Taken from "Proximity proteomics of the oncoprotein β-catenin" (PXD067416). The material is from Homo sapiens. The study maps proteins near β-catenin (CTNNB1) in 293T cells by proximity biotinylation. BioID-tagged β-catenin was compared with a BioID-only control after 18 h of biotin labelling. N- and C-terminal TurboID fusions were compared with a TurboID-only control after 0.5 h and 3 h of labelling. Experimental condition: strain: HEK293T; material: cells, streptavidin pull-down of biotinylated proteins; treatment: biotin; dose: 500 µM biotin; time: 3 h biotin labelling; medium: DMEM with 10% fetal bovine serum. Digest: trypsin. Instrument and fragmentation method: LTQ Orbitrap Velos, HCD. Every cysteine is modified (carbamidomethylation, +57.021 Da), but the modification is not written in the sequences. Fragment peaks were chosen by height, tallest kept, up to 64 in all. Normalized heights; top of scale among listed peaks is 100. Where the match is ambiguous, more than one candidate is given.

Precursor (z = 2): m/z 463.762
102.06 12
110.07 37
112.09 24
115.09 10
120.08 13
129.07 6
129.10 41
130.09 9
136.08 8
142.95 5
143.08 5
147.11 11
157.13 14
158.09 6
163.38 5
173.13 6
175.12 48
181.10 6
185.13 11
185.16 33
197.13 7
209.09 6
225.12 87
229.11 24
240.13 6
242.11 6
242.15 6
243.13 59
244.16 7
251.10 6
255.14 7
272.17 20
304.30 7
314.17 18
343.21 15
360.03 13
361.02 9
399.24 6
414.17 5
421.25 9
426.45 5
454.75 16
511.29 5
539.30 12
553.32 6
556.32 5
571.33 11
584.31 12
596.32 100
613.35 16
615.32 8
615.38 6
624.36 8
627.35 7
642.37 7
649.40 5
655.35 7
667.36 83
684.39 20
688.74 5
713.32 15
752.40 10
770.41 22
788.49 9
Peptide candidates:
1. [Acetyl]-SLAGGRAPR | 0.99
Mods: acetylation on the N-terminus
Chemical formula: C38H67N15O12
Calculated monoisotopic mass: 925.5094 Da
Intensity explained: 61%
Backbone bonds with an ion: 7 of 8
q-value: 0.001
Source protein: Vacuolar protein sorting-associated protein 72 homolog (VPS72, Q15906)
Neutral mass: 925.509 Da
Order not fixed by the main ion series: G5-R6
Ions assigned: 596.32 = y6-NH3; 225.12 = b2-H2O; 667.36 = y7-NH3; 243.13 = b2; 175.12 = y1; 112.09 = Imm-R-NH3; 272.17 = y2; 684.39 = y7; 314.17 = b3; 454.75 = parent-H2O(2+); 613.35 = y6; 343.21 = y3; 157.13 = internal LA-CO; 584.31 = b6; 102.06 = a1; 539.30 = y5-NH3; 185.13 = internal LA; 752.40 = b8; 627.35 = a7; 655.35 = b7; 255.14 = y2-NH3; 158.09 = y1-NH3; 399.24 = y8(2+); 242.15 = internal LAG; 129.07 = internal AG; 556.32 = y5